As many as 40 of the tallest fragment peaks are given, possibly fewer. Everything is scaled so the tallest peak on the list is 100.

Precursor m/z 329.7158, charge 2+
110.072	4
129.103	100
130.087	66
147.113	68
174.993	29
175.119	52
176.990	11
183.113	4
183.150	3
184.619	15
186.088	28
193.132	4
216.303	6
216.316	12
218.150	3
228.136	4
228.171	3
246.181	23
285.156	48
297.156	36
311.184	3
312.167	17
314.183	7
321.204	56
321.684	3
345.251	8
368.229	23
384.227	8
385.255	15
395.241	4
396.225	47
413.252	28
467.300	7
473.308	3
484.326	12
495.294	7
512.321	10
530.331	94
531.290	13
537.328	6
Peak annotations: 129.103 = y(1)-H2O, 130.087 = y(1)-NH3, 147.113 = y(1), 183.113 = b(2)-NH3, 218.150 = y(2), 321.204 = prec-NH3 2+, 484.326 = a(6), 495.294 = b(6)-NH3, 512.321 = b(6), 530.331 = y(6)
Proposed peptides:
* KAVAAAK, probability 0.90
PTMs: none; Calculated monoisotopic mass: 657.4174 Da; Mass error: -0.5 ppm; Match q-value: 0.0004; Observed mass: 657.417 Da; Stretches of unproven order: A2-A5

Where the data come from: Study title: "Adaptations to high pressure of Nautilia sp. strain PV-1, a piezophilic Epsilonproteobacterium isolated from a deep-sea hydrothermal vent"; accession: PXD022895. The sample originates from Nautilia sp. PV-1. Recorded for this sample: strain: PV-1; material: cells; genome: NZ_CP026530. The proteins were cleaved with trypsin. Instrument for these spectra: Q Exactive HF.